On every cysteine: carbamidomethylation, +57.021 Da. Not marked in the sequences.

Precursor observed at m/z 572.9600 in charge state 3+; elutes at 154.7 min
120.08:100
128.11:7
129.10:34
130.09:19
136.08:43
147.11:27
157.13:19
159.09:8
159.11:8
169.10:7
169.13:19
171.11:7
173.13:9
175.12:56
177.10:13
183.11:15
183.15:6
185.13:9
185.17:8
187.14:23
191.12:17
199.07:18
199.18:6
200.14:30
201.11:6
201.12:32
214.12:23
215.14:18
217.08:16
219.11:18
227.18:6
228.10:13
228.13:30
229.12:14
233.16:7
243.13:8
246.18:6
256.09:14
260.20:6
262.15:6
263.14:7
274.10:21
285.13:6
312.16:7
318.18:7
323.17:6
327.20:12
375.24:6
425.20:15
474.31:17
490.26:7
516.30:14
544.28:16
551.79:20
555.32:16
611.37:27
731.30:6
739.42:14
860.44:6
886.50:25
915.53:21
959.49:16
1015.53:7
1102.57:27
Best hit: DGTINLSEFQHVISR isolated at M+1 60% / DGTIN[Deamidated]LSEFQHVISR 30%
Protein: Calcium and integrin-binding protein 1 (CIB1, Q99828)
Residues: 165-179
Species: Homo sapiens
Ions assigned, taking the likeliest candidate: {"175.12": "y1", "262.15": "y2", "375.24": "y3", "474.31": "y4", "611.37": "y5", "739.42": "y6", "886.50": "y7", "1015.53": "y8", "1102.57": "y9", "551.79": "y9^2", "274.10": "b3", "256.09": "b3-H2O", "120.08": "F immonium"}

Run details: Organism: Homo sapiens. Sample details: strain: OVISE; material: cultured cells; genotype: ARID1A mutant with tet-inducible wild-type ARID1A; treatment: vehicle (DMSO); time: 96 h; medium: RPMI 1640 with 10% fetal calf serum. Enzyme used for proteolysis: trypsin. Fragmentation type: HCD.